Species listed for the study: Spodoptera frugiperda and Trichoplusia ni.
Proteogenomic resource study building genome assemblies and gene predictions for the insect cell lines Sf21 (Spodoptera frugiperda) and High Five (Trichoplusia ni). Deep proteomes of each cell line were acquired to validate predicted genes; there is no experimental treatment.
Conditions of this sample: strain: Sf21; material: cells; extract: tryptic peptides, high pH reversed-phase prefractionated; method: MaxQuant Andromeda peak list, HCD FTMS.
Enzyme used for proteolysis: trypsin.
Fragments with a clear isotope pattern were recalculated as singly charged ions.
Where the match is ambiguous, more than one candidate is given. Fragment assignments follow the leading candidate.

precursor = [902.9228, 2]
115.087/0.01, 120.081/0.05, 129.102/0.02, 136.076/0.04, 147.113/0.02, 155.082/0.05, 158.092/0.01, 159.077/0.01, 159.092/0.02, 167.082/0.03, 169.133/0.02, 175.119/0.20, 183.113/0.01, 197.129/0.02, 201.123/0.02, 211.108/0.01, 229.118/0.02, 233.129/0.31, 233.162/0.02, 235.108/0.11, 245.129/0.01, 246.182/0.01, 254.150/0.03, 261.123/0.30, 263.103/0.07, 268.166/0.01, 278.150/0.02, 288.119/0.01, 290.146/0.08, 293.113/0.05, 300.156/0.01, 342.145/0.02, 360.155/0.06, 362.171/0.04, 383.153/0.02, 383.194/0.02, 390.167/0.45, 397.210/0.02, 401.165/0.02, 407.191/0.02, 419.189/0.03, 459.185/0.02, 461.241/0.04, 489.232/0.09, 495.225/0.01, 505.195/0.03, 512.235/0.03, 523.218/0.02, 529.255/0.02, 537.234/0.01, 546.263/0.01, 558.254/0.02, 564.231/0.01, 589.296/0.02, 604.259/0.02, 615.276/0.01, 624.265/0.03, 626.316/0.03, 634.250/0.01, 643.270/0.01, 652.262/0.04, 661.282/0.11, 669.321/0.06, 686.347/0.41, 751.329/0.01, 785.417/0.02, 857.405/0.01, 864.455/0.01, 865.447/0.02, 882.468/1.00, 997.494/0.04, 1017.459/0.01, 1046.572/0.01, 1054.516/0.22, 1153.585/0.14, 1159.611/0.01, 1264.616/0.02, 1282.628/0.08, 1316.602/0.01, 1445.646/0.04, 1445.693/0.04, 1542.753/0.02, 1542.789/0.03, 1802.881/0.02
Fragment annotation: 175.119 y1; 290.146 y2; 419.189 y3; 589.296 y5; 686.347 y6; 785.417 y7; 882.468 y8; 997.494 y9; 1054.516 y10; 1153.585 y11; 1282.628 y12; 1445.693 y13; 1542.753 y14; 263.103 b2; 360.155 b3; 523.218 b4; 652.262 b5; 751.329 b6; 158.092 y1-NH3; 669.321 y6-NH3; 864.455 y8-H2O; 865.447 y8-NH3; 1264.616 y12-H2O; 342.145 b3-H2O; 634.250 b5-H2O; 235.108 a2; 495.225 a4; 624.265 a5; 155.082 internal PG; 169.133 internal PV-CO; 197.129 internal PV; 201.123 internal EV-CO; 211.108 internal EV-H2O; 229.118 internal EV; 233.129 internal PY-CO; 245.129 internal FP; 254.150 internal VPG; 261.123 internal PY; 268.166 internal PGL; 293.113 internal YE; 300.156 internal GLE; 390.167 internal PYE; 397.210 internal PGLE; 401.165 internal EVGD; 489.232 internal PYEV; 512.235 internal PGLED; 537.234 internal FPYE; 661.282 internal PYEVGD; 120.081 imm F; 136.076 imm Y
Suggested sequence: DFPYEVGDPVPGLEDR (very high)
PTMs: none
Elemental formula: C81H117N19O28
Error: -0.3 ppm
Intensity explained: 87%
Protein match: N-terminal kinase-like protein (LOC118275286, A0A2H1W7J0)
Protein positions: 12-27
Neutral mass: 1803.831 Da
Residues whose order the peaks leave open: D1-F2, G12-L13